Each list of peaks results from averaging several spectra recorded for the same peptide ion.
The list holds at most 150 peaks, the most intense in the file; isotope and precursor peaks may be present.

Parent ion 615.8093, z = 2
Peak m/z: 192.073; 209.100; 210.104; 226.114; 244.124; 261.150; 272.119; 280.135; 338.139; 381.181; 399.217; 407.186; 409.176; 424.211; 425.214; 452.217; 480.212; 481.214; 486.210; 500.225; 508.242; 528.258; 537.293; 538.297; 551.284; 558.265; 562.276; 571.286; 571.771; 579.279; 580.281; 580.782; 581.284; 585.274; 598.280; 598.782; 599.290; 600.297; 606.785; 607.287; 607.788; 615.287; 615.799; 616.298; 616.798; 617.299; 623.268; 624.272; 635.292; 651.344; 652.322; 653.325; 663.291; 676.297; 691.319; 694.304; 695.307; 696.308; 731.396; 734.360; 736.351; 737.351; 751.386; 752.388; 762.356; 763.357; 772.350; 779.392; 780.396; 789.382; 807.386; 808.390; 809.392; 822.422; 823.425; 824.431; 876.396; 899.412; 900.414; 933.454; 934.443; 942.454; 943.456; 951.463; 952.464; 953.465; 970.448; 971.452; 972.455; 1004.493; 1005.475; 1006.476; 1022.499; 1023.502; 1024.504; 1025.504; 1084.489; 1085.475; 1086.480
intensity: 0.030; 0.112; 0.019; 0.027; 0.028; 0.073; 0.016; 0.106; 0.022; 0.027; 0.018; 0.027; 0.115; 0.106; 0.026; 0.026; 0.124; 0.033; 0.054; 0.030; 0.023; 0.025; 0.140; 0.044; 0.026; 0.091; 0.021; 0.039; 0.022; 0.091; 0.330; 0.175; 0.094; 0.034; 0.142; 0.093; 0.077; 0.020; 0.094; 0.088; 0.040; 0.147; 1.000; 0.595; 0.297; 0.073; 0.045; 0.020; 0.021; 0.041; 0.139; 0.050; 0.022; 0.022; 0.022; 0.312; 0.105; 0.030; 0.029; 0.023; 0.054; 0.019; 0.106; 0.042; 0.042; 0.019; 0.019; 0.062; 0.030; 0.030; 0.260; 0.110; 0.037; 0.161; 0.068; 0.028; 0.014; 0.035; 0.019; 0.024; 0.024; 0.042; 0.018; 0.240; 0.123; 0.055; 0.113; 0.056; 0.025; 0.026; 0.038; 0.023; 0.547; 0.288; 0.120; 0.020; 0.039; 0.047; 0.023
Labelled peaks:
- y2, 261.150
- y3, 424.211
- y4, 537.293
- y5, 652.322
- y6, 751.386
- y7, 822.422
- y8, 951.463
- y9, 1022.499
- y10(2+), 580.281
- b2, 209.100
- b3, 280.135
- b4, 409.176
- b5, 480.212
- b6, 579.279
- b7, 694.304
- b8, 807.386
- b9, 970.448
- b10, 1084.489
- y2-NH3, 244.124
- y3-NH3, 407.186
- y5-NH3, 635.292
- y6-NH3, 734.360
- y8-H2O, 933.454
- y8-NH3, 934.443
- y9-H2O, 1004.493
- y9-NH3, 1005.475
- y10-NH3(2+), 571.771
- b7-H2O, 676.297
- b8-H2O, 789.382
- a4, 381.181
- a5, 452.217
- a6, 551.284
- a8, 779.392
- a9, 942.454
- prec(2+), 615.799
- internal-AEA, 272.119
- internal-HAE, 338.139
- internal-AVDL, 399.217
- b2 iso1, 210.104
- y3 iso1, 425.214
- b5 iso1, 481.214
- y4 iso1, 538.297
- y10(2+) iso1, 580.782
- y10(2+) iso2, 581.284
- prec(2+) iso1, 616.298
- prec(2+) iso2, 616.798
- prec(2+) iso3, 617.299
- y5 iso1, 653.325
- b7 iso1, 695.307
- b7 iso2, 696.308
- y6 iso1, 752.388
- a8 iso1, 780.396
- b8 iso1, 808.390
- b8 iso2, 809.392
- y7 iso1, 823.425
- y7 iso2, 824.431
- a9 iso1, 943.456
- y8 iso1, 952.464
- y8 iso2, 953.465
- b9 iso1, 971.452
- b9 iso2, 972.455
- y9-NH3 iso1, 1006.476
- y9 iso1, 1023.502
- y9 iso2, 1024.504
- y9 iso3, 1025.504
- b10 iso1, 1085.475
- b10 iso2, 1086.480
Candidates: {"AHAEAVDLYNK": "99%"}
Mods: none; Formula: C54H83N15O18; Theoretical neutral mass: 1229.6041 Da; Residues the ladder does not order: none

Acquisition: The biological source of the sample is Zea mays. The peptide ions were fragmented by CID.